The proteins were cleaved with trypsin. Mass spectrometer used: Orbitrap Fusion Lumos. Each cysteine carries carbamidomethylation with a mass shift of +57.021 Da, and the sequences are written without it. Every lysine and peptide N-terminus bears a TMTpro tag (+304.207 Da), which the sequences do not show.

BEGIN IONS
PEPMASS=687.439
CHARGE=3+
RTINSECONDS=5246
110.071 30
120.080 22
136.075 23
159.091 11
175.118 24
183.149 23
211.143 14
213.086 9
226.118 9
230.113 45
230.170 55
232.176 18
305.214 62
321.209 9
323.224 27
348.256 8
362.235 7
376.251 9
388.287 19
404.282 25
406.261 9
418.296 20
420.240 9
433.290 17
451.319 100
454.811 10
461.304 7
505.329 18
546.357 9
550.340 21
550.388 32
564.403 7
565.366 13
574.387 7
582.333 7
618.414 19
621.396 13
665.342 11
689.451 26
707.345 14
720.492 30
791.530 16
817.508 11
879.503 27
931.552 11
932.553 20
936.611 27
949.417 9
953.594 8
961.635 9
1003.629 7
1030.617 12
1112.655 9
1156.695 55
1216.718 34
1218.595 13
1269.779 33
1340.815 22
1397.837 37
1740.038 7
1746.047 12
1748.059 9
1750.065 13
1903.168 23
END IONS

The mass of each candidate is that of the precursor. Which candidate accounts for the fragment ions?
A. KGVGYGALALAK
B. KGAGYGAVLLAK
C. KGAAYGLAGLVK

(C)
Counting the matched b and y ions gives 1 for A, 2 for B and 12 for C.

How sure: near certain
Matched peaks: 136.075 (Y immonium), 305.214 (cleaved tag), 433.290 (b3^2+), 451.319 (y1), 550.340 (b5^2+), 550.388 (y2), 720.492 (y4), 791.530 (y5), 936.611 (b4), 961.635 (y7), 1156.695 (b6), 1269.779 (b7), 1340.815 (b8), 1397.837 (b9)